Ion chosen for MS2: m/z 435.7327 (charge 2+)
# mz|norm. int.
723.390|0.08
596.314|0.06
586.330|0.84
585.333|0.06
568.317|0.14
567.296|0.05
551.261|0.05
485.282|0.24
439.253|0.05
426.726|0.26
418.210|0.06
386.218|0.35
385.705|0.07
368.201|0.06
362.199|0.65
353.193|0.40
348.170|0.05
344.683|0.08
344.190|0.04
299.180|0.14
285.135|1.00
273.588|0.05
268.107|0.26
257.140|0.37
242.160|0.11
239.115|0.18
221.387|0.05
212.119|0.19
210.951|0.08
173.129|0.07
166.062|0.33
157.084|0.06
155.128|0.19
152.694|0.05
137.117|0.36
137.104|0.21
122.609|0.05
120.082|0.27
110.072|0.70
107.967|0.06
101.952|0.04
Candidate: FHTVSGSK(+8.01) (99%)
Monoisotopic mass: 869.4487 Da | Bond coverage: 7 of 7 | Protein match: Heterogeneous nuclear ribonucleoprotein A/B (HNRNPAB, Q99729) | Species: Homo sapiens | Precursor neutral mass: 869.451 Da | Stretches of unproven order: none
Marked peaks:
  110.07 imm H
  120.08 imm F
  137.12 y1-H2O
  155.13 y1
  239.12 int(HT)
  242.16 y2
  257.14 a2
  285.14 b2
  299.18 y3
  353.19 y7-H2O++
  362.20 y7++
  368.20 y4-H2O
  386.22 y4
  426.73 p-H2O++
  485.28 y5
  568.32 y6-H2O
  586.33 y6
  723.39 y7

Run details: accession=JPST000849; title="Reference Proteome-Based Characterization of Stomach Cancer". Taxon: Homo sapiens. Gastric cancer cell lysates mixed with a heavy SILAC-labelled reference proteome, digested, peptides fractionated, and fractions analysed by LC-MS/MS on a Q Exactive. The sample: strain: MKN-74; material: cells; health: stomach cancer; fraction: fraction 7. Cleaved with trypsin. Instrument: Q Exactive (fragmentation by HCD).